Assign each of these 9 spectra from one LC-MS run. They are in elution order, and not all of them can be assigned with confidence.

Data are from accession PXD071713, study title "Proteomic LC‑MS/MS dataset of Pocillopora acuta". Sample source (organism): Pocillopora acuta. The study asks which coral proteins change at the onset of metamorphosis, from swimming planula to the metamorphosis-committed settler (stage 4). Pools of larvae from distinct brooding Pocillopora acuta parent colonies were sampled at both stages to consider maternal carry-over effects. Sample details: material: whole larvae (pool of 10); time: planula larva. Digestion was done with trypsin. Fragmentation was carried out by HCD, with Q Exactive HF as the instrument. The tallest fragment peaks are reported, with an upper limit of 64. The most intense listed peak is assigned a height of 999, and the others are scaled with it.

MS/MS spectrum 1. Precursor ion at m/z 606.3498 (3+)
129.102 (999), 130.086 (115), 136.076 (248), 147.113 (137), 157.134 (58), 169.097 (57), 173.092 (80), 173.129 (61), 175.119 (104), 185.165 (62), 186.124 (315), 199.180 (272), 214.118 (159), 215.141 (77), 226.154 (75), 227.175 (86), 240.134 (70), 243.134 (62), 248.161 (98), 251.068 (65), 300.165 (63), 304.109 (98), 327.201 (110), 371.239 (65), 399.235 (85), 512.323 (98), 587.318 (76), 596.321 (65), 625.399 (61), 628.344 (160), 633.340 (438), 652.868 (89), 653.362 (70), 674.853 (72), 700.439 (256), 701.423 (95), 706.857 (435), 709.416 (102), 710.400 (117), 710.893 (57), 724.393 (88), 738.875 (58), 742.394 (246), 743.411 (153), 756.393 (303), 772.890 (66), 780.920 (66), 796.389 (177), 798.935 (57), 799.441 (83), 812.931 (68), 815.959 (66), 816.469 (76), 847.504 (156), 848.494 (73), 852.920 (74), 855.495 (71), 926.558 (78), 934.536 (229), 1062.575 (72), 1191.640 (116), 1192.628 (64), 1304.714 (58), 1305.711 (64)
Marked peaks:
129.102,y1-H2O
130.086,y1-NH3
147.113,y1
169.097,b2-NH3
186.124,b2
248.161,y2
300.165,b3
327.201,int. NVI
371.239,a4
399.235,b4
512.323,b5
587.318,b11²⁺
596.321,y11²⁺
625.399,b6
652.868,y12²⁺
700.439,y7
709.416,y13²⁺
815.959,y15²⁺
847.504,y8
934.536,y9
1062.575,y10
1191.640,y11
1304.714,y12
1305.711,y12+i
Candidate peptides:
1. GKNVIIEQSFGGPKITK selected as M+1 | 99%
Share of listed intensity explained: 42% | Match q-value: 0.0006

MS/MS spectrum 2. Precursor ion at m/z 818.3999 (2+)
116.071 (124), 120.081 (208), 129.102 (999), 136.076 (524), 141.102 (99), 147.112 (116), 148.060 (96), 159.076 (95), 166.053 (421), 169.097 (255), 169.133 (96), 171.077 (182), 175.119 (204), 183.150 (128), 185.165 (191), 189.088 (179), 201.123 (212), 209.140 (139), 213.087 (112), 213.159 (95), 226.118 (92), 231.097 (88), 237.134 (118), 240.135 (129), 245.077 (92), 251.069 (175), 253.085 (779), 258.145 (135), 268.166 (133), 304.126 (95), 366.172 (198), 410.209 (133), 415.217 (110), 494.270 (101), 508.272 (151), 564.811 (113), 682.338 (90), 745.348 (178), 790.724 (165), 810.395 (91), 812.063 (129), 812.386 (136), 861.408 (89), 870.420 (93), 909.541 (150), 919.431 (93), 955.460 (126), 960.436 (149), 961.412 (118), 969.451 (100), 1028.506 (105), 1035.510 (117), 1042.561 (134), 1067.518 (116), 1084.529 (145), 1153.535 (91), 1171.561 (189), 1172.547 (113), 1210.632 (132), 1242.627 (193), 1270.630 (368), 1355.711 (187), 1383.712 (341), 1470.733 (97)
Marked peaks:
166.053,y1
185.165,a2
189.088,y2-CH4SO
213.159,b2
253.085,y2
366.172,y3
1084.529,b9
1171.561,b10
1242.627,a11
1270.630,b11
1355.711,a12
1383.712,b12
1470.733,b13
Candidate peptides:
1. LVEENRVDESVLSM(ox) | 80%

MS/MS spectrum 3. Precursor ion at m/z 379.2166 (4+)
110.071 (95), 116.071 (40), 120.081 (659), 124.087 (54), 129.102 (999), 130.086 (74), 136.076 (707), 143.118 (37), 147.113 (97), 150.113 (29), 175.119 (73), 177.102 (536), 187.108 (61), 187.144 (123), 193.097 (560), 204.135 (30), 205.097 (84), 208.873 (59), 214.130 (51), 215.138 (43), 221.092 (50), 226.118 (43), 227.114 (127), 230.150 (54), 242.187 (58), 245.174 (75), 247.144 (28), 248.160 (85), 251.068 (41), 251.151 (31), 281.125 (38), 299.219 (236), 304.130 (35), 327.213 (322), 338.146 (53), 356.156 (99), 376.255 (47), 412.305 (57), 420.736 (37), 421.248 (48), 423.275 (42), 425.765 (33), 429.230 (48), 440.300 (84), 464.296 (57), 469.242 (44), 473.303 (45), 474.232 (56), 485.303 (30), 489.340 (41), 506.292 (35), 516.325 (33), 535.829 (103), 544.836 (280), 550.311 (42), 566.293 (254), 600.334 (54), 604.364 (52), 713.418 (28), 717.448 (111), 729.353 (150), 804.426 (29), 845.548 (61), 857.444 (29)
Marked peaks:
116.071,y2-NH3²⁺
120.081,imm F
129.102,y1-H2O
130.086,y1-NH3
136.076,imm Y
147.113,y1
177.102,int. GF-CO
187.108,int. SV
193.097,a2
205.097,int. GF
221.092,b2
230.150,y2-H2O
242.187,int. KL
245.174,y4²⁺
248.160,y2
376.255,y3
423.275,y7²⁺
464.296,y8-NH3²⁺
489.340,y4
516.325,y9²⁺
535.829,y10-H2O²⁺
544.836,y10²⁺
604.364,y5
717.448,y6
845.548,y7
Candidate peptides:
1. GYGFGSVKLDLKTK selected as M+1 | 99%
Share of listed intensity explained: 64% | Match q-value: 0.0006

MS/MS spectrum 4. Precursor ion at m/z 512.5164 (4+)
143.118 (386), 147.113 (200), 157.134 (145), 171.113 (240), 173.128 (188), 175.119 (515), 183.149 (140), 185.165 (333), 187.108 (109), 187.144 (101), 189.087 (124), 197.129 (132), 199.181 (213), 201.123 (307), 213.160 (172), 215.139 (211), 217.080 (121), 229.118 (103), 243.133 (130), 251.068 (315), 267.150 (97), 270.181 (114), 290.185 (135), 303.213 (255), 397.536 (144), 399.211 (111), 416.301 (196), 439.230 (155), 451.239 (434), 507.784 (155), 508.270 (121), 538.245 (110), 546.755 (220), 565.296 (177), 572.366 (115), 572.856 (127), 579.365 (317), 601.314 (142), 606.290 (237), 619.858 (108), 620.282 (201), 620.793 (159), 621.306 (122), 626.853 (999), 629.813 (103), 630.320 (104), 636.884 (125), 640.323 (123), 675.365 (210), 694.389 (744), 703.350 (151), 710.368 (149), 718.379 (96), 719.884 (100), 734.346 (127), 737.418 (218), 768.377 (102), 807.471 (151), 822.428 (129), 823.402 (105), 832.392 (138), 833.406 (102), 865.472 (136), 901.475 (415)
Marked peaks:
143.118,a2
171.113,b2
175.119,y1
270.181,b3
303.213,y2
451.239,y7²⁺
507.784,y8²⁺
565.296,y9²⁺
621.306,y10-NH3²⁺
629.813,y10²⁺
630.320,y10²⁺+i
703.350,y11²⁺
832.392,y13²⁺
901.475,y7
Candidate peptides:
1. AVVIEEFEDLPEDKEKR selected as M+1 | 99%
Share of listed intensity explained: 26% | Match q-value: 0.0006

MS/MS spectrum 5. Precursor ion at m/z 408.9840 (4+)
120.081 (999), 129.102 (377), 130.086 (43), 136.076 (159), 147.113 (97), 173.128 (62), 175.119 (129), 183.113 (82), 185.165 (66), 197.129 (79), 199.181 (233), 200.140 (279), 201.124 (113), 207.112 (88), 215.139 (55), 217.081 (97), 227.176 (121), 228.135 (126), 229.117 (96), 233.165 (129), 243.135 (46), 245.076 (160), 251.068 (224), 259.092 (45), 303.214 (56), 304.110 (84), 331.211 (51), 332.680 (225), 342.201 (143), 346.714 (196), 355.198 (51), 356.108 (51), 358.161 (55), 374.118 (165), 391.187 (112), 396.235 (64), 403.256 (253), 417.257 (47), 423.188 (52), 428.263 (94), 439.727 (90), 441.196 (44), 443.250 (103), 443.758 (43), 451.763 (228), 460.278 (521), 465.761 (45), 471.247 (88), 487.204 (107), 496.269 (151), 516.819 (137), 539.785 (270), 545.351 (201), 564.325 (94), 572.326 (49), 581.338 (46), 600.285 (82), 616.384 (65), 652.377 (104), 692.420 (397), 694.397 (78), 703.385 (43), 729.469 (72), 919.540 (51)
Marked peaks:
120.081,imm F
129.102,y1-H2O
130.086,y1-NH3
147.113,y1
199.181,a2
200.140,int. IN-CO
201.124,int. LD-CO
215.139,int. EI-CO
217.081,int. DE-CO
227.176,b2
228.135,int. IN
229.117,int. LD
243.135,int. EI
245.076,int. DE
259.092,int. EE
303.214,y2
342.201,b3
346.714,y5²⁺
356.108,int. DEE-H2O
358.161,int. LDE
374.118,int. DEE
403.256,y6²⁺
443.250,a4
451.763,y7-NH3²⁺
460.278,y7²⁺
471.247,b4
487.204,int. LDEE
516.819,y8²⁺
545.351,y4
581.338,y9²⁺
600.285,b5
692.420,y5
919.540,y7
Candidate peptides:
1. LLDEEINLFNKRK selected as M+1 | 99%
Share of listed intensity explained: 66% | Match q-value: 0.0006

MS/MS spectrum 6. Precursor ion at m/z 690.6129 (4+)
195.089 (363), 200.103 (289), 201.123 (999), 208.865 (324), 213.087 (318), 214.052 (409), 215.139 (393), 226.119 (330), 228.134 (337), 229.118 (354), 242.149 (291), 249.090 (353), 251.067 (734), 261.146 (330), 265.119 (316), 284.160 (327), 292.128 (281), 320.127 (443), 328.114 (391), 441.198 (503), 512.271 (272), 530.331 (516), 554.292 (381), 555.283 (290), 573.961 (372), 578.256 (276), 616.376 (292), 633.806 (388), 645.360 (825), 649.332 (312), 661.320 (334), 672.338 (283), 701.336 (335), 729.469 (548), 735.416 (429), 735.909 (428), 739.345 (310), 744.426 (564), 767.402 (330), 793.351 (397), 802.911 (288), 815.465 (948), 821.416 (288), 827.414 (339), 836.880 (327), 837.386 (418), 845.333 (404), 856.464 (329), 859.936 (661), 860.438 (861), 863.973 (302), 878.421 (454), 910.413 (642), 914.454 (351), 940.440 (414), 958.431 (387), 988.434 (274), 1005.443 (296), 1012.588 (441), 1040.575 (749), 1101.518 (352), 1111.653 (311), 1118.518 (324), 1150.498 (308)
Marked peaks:
265.119,a2
512.271,y9-NH3²⁺
530.331,y4
645.360,y5
649.332,b10²⁺
672.338,b17³⁺
744.426,y6
767.402,b12²⁺
802.911,b13²⁺
815.465,y7
859.936,b14²⁺
860.438,b14²⁺+i
1040.575,y9
Candidate peptides:
1. YEKRPFTEVFVHANPQAVDLLER selected as M+1 | 85%
Share of listed intensity explained: 26% | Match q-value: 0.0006 | Source protein: mitogen-activated protein kinase (PMEA_00005135, A0AAU9WE68)

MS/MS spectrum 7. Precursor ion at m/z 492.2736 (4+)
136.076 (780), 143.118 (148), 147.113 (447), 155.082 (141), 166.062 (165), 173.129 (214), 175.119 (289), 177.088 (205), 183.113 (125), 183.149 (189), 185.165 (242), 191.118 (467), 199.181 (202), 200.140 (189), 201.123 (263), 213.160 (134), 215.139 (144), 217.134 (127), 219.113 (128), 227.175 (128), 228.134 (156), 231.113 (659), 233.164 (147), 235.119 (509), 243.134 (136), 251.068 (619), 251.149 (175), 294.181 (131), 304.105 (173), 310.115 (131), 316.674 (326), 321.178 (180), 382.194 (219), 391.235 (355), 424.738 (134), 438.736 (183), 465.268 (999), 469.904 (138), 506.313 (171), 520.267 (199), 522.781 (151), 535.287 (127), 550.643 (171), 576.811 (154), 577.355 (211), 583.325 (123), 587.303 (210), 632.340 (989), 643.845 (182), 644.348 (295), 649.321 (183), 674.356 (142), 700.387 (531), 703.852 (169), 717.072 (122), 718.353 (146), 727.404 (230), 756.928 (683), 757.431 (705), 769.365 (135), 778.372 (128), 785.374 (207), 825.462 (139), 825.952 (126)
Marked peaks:
175.119,y1
191.118,a2
219.113,b2
465.268,y8²⁺
522.781,y9²⁺
550.643,y14³⁺
587.303,y10²⁺
643.845,y11²⁺
644.348,y11²⁺+i
674.356,y6
700.387,y12²⁺
756.928,y13²⁺
757.431,y13²⁺+i
825.462,y14²⁺
Candidate peptides:
1. AFPHLLIEDVRGNLNTR selected as M+1 | 99%
Share of listed intensity explained: 30% | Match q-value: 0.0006 | Source protein: hydroxymethylbilane synthase (PMEA_00023092, A0AAU9XFK0)

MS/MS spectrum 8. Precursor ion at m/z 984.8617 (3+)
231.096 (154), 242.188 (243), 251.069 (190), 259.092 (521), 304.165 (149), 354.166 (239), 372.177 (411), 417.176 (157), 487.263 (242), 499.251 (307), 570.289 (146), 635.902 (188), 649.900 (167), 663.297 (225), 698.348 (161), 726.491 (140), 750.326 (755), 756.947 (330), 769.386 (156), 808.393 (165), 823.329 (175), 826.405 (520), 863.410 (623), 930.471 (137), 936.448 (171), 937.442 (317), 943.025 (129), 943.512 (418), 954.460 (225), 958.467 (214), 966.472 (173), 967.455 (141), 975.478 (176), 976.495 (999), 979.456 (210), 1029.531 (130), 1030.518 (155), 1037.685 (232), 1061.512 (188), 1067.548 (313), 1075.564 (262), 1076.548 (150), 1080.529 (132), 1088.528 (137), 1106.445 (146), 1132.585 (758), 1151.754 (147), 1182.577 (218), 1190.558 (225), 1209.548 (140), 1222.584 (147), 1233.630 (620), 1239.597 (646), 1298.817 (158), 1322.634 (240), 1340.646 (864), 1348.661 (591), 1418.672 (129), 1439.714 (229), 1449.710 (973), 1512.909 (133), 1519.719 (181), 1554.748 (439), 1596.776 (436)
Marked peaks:
242.188,b2
304.165,int. GFV
499.251,y4
570.289,y5
649.900,b13²⁺
698.348,y6
726.491,b7
756.947,b15²⁺
769.386,y7
808.393,y8-H2O
826.405,y8
936.448,y9-H2O
937.442,y9-NH3
943.025,b19²⁺
954.460,y9
1037.685,b10
1067.548,y10
1182.577,y11
1222.584,y12-NH3
1239.597,y12
1322.634,y13-H2O
1340.646,y13
1439.714,y14
1554.748,y15
Candidate peptides:
1. LKIKVGSPTIGGFVDVTGDLQGAQAHTEL selected as M+1 | 99%
Share of listed intensity explained: 35% | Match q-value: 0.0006

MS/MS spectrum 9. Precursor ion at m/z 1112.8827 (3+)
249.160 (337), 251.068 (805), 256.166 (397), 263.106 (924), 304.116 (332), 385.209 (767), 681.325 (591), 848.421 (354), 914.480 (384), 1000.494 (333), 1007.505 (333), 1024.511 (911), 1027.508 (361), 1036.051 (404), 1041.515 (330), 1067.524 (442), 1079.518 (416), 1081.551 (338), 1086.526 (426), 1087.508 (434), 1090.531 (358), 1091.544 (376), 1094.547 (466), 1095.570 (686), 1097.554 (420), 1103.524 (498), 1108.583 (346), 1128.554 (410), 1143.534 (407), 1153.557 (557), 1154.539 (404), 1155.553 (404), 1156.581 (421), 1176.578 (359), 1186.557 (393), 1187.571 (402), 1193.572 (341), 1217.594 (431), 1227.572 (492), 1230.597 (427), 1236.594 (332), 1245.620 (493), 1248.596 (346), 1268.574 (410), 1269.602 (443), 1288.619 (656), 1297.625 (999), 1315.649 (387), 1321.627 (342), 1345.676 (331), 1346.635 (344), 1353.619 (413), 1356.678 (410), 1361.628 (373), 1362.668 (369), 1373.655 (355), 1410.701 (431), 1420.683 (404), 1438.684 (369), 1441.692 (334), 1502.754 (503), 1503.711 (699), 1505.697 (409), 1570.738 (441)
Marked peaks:
256.166,b3
385.209,b4
681.325,y5
1024.511,y8
1091.544,b21²⁺
1153.557,y9
1268.574,y10
1269.602,b24-NH3²⁺
1288.619,y23-H2O²⁺
1297.625,y23²⁺
1420.683,y12-H2O
1438.684,y12
Candidate peptides:
1. ALAEIDQPLVNGRADGFEGIDEPFVNYQEK selected as M+2 | 90%
Share of listed intensity explained: 24% | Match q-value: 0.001